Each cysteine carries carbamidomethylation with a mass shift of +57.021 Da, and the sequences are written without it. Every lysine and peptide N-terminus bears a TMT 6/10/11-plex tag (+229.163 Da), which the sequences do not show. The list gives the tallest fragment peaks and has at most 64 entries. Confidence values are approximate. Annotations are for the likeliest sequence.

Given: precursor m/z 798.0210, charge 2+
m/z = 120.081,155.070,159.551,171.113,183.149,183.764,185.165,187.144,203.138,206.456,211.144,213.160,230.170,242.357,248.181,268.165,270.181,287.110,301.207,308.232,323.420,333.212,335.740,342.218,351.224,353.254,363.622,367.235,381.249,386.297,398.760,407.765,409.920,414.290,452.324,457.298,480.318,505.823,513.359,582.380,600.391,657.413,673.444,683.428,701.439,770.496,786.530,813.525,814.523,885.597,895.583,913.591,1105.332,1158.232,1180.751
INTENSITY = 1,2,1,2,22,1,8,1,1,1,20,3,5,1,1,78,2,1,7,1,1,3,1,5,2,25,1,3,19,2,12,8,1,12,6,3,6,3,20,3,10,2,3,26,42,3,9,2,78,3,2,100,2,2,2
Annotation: y2 +LA (203.138); b1 +A (301.207); b2 +L (414.290); b3 +V (513.359); b4 +S (600.391); b5 +T (701.439); b6 +L (814.523); b7 +V (913.591); b10 +PLG (1180.751); b4-H2O (582.380); b5-H2O (683.428); b7-H2O (895.583); a2 (386.297); a5 (673.444); a6 (786.530); a7 (885.597); internal-LG (171.113); internal-PL-CO (183.149); internal-LV-CO (185.165); internal-PL (211.144); internal-LV (213.160); internal-PLG (268.165); internal-GLV (270.181); internal-VPLG (367.235); internal-PLGL (381.249); internal-PLGLV (480.318); whole tag (230.170)
Match: ALVSTLVPLGLVLA (99%)
Mods: only the fixed ones
Molecular formula: C73[13C]4H136N15[15N]O19
Calculated mass: 1594.0272 Da
Taxon: Homo sapiens
Cleavage: one end was not made by the enzyme
Order taken from the database: P8-G10, L11-V12, L13-A14

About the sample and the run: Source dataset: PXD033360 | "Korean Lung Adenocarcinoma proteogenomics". The sample was prepared from Homo sapiens. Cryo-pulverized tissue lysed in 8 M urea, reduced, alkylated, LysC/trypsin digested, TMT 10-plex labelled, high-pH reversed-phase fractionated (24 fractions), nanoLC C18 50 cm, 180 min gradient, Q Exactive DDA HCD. The sample: material: lung tissue; clinical group: never-smoker lung adenocarcinoma without EGFR or ALK alteration; extract: tryptic peptides, high-pH reversed-phase fraction, global proteome; fraction: 14. The protease used was trypsin. Which instrument and fragmentation? Q Exactive and HCD.